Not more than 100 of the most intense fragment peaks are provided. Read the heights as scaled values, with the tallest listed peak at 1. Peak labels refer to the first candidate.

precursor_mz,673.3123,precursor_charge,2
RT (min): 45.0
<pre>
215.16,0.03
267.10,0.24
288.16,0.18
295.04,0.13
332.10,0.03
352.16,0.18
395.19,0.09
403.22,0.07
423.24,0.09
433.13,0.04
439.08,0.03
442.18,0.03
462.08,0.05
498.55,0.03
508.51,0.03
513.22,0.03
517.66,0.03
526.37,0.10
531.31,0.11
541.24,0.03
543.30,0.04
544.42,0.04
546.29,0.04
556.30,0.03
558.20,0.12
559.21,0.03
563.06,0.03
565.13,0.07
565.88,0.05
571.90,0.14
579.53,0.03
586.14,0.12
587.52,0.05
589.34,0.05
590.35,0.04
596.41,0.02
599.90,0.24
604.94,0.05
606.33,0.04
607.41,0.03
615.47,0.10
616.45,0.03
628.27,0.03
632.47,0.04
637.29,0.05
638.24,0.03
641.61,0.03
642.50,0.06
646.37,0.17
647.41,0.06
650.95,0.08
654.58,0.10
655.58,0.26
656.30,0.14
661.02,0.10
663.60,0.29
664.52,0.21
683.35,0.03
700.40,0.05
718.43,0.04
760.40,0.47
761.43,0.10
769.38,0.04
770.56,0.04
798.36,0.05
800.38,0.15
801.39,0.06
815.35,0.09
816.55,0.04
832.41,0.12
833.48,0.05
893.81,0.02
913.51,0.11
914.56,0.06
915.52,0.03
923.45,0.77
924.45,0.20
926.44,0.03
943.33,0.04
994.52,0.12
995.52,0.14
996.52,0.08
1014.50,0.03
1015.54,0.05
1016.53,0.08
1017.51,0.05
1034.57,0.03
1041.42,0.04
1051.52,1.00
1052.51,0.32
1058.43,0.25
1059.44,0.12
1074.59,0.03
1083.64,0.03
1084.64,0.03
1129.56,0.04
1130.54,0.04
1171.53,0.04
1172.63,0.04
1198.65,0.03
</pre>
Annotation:
y2 +LR: 288.16
y3 +D: 403.22
y4 +Q: 531.31
y5 +D: 646.37
y6 +N: 760.40
y7 +Y: 923.45
y8 +A: 994.52
y9 +G: 1051.52
y9++: 526.37
y10 +F: 1198.65
y10++: 599.90
b2 +FF: 295.04
b3 +G: 352.16
b4 +A: 423.24
b5 +Y: 586.14
b6 +N: 700.40
b7 +D: 815.35
b8 +Q: 943.33
b9 +D: 1058.43
b10 +L: 1171.53
y5-H2O: 628.27
y9-NH3: 1034.57
b6-NH3: 683.35
b7-NH3: 798.36
b8-NH3: 926.44
b9-NH3: 1041.42
a2: 267.10
a4: 395.19
y5 isotope: 647.41
y6 isotope: 761.43
y7 isotope: 924.45
y9 isotope: 1052.51
b9 isotope: 1059.44
Assignment: FFGAYNDQDLR
Confidence: 99%
PTMs: none | Calculated monoisotopic mass: 1344.6099 Da | Matched intensity: 58% | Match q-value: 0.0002 | Measured neutral mass: 1344.610 Da | Stretches of unproven order: none

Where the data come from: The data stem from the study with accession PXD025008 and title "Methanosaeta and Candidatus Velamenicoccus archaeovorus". Sample conditions: run type: fraction series; organism: Methanosaeta and Candidatus Velamenicoccus archaeovorus (enrichment culture); material: cells; medium: methanogenic medium with limonene as carbon source; extract: 10 000 S pellet (10kS cells); fraction: gel slice 01. The protease here was trypsin. Instrument = LTQ Orbitrap Velos; fragmentation = CID. Expect fragment mass errors of up to 0.5 m/z.